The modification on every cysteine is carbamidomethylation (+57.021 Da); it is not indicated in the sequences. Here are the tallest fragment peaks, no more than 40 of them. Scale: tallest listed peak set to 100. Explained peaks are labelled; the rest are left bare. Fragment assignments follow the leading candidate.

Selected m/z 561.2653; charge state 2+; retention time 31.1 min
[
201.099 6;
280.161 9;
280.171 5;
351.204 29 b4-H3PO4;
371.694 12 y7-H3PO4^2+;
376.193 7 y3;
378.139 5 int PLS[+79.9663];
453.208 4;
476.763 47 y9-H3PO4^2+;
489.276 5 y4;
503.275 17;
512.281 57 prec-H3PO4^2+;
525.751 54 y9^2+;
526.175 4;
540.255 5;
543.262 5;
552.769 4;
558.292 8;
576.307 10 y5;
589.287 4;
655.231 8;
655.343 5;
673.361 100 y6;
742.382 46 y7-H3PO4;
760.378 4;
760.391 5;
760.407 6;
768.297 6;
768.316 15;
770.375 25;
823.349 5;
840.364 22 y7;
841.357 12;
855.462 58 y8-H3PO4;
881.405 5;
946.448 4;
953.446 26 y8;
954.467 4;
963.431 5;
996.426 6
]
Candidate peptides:
* APLS[+79.9663]PSLNSR, 0.99
PTMs: phosphorylation on S4 | Theoretical neutral mass: 1120.5278 Da | Precursor mass error: -10.5 ppm | Intensity explained: 72% | Protein's organism: Homo sapiens | Observed mass: 1120.516 Da | Order not fixed by the main ion series: N8-R10

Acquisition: The biological material was derived from Homo sapiens. Protease used: trypsin. The spectra were recorded on autoflex.